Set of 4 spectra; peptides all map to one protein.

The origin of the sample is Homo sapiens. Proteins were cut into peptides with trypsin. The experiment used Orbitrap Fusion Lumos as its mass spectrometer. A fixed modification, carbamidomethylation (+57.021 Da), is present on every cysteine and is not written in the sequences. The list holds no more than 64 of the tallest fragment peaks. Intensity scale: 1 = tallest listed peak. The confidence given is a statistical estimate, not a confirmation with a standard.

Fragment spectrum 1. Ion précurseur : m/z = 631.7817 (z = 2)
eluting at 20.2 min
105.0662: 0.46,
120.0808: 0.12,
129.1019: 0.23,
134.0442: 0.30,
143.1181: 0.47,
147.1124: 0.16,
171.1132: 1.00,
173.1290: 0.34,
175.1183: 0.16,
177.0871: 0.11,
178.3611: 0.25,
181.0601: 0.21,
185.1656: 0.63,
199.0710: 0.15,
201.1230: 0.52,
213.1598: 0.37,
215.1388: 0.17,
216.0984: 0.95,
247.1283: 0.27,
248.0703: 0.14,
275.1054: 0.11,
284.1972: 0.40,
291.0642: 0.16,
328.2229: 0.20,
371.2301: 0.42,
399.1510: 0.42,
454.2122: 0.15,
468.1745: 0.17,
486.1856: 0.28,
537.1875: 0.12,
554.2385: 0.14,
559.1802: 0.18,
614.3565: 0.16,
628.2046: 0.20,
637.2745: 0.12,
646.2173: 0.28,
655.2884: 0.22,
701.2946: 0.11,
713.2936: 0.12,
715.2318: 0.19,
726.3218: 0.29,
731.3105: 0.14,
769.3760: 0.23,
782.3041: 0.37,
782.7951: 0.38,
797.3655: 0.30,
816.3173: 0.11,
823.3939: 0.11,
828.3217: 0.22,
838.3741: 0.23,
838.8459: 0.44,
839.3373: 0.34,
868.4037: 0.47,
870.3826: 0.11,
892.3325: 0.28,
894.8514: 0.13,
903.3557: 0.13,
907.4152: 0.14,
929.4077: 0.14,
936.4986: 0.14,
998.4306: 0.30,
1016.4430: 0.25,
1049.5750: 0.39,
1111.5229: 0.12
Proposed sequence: AVISPDGECSID
Probability correct: 99%
Interpreted peaks:
y1	134.0442
y2	247.1283
y8	892.3325
b2	171.1132
b3	284.1972
b4	371.2301
b8	769.3760
b9	929.4077
b10	1016.4430
b10-H2O	998.4306
b11-H2O	1111.5229
a2	143.1181
int. PDGE	399.1510
int. PDGEC	559.1802
int. PDGECS	646.2173

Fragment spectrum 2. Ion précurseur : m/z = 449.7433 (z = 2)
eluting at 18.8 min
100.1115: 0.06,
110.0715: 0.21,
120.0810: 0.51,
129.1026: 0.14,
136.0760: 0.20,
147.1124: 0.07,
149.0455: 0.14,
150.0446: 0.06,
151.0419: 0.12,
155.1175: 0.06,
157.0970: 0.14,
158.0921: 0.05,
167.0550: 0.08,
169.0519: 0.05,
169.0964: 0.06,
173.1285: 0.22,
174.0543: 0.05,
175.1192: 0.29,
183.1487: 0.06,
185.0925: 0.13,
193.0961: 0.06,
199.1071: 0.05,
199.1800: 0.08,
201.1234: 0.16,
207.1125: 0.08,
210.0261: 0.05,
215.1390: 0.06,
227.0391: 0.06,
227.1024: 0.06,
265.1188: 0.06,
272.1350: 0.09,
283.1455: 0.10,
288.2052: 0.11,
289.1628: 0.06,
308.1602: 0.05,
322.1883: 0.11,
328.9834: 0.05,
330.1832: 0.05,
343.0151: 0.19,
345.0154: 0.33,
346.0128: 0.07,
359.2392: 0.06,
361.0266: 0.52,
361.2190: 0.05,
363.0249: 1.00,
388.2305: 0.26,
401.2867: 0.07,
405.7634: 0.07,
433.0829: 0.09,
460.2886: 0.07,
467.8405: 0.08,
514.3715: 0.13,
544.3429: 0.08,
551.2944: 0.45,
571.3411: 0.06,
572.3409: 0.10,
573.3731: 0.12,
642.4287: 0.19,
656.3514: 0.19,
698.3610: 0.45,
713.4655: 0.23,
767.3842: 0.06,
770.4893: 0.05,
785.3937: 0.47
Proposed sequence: LSFYVNR
Probability correct: 99%
Interpreted peaks:
y1	175.1192
y2	289.1628
y3	388.2305
y4	551.2944
y5	698.3610
y6	785.3937
b2	201.1234
y1-NH3	158.0921
y2-NH3	272.1350
y6-H2O	767.3842
b3-H2O	330.1832
a2	173.1285
Imm-F	120.0810
Imm-Y	136.0760

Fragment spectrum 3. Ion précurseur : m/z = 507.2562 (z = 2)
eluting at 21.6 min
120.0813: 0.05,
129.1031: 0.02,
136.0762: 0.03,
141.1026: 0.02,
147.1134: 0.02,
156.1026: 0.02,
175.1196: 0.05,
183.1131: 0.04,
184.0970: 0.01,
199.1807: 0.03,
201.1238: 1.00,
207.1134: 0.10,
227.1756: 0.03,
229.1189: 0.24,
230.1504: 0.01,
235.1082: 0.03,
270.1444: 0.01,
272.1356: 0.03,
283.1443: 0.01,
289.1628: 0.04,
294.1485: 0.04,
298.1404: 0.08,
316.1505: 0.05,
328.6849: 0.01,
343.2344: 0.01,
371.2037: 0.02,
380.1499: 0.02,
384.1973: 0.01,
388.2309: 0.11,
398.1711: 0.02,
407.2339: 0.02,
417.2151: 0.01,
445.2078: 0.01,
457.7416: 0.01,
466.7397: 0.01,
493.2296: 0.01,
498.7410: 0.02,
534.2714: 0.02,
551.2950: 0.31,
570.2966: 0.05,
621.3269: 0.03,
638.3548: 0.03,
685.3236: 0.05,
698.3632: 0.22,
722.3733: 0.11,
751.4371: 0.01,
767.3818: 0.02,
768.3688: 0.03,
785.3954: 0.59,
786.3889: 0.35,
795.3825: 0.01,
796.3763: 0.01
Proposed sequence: DLSFYVNR
Probability correct: 99%
Interpreted peaks:
y1	175.1196
y2	289.1628
y3	388.2309
y4	551.2950
y5	698.3632
y6	785.3954
b2	229.1189
b3	316.1505
y2-NH3	272.1356
y3-NH3	371.2037
y4-NH3	534.2714
y6-H2O	767.3818
y6-NH3	768.3688
y6-H2O^2	384.1973
b3-H2O	298.1404
b4-H2O	445.2078
a2	201.1238
p-NH3^2	498.7410
int. SF-CO	207.1134
int. SF	235.1082
int. SFY	398.1711
Imm-F	120.0813
Imm-Y	136.0762

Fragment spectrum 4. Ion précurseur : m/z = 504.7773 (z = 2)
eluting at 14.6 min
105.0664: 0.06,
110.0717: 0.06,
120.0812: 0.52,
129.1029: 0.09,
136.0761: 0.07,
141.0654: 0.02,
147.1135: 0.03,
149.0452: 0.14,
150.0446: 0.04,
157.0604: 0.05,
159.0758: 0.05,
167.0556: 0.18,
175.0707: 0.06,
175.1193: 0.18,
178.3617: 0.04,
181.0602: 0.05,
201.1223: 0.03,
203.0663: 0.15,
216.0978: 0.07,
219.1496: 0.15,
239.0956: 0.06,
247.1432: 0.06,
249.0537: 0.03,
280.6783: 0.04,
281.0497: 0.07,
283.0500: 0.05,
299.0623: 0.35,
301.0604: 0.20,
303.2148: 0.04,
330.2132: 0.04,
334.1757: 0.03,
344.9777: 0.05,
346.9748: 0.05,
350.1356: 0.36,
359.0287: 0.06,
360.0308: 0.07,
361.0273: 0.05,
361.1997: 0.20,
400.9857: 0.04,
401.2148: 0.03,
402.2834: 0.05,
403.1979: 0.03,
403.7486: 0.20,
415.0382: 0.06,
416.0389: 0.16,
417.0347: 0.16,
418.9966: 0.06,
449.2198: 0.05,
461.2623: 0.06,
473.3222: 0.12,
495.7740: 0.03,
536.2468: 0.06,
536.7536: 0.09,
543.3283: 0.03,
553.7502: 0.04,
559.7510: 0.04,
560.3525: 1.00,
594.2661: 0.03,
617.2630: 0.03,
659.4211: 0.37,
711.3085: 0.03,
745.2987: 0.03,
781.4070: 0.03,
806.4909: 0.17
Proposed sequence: SDFVSAVKR
Probability correct: 99%
Interpreted peaks:
y1	175.1193
y2	303.2148
y3	402.2834
y4	473.3222
y5	560.3525
y5^2	280.6783
y6	659.4211
y6^2	330.2132
y7	806.4909
y7^2	403.7486
y8^2	461.2623
b2	203.0663
b3	350.1356
y5-NH3	543.3283
a2	175.0707
p-H2O^2	495.7740
int. SA-H2O	141.0654
int. SA	159.0758
int. FV-CO	219.1496
int. FV	247.1432
int. FVS	334.1757
Imm-F	120.0812

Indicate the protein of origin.
A-kinase anchor protein 4 (AKAP4, Q5JQC9).

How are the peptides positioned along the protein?
AVISPDGECSID (204-215), DLSFYVNR (216-223), LSFYVNR (217-223), SDFVSAVKR (401-409).

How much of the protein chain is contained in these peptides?
29 of 854 residues, which is 3%.